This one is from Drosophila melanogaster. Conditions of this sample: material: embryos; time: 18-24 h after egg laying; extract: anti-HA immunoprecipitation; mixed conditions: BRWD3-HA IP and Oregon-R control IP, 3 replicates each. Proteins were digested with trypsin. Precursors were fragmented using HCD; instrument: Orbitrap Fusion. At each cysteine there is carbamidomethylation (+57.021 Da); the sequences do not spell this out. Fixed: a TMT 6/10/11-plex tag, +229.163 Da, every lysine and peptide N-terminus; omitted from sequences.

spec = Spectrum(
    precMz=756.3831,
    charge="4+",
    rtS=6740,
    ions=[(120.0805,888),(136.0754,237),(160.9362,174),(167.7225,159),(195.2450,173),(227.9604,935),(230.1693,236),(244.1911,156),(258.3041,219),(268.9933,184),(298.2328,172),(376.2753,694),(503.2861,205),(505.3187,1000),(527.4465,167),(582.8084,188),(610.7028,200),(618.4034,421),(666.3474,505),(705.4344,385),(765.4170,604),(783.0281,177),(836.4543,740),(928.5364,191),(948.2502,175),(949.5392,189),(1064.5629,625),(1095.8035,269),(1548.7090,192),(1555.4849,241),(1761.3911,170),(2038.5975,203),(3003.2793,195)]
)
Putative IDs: {"LCYVALDFEQEM[Oxidation]ATAAASTSLEK": "90%"}
Mods: oxidation on M12
Molecular formula: C126[13C]8H214N28[15N]2O44S2
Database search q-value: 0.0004
Precursor neutral mass: 3021.503 Da
Peak assignments: immonium F (120.0805) | immonium Y (136.0754) | cleaved tag (230.1693) | y1+ (376.2753) | b2+ (503.2861) | y2+ (505.3187) | y3+ (618.4034) | b3+ (666.3474) | y4+ (705.4344) | b4+ (765.4170) | b5+ (836.4543) | b6+ (949.5392) | b7+ (1064.5629)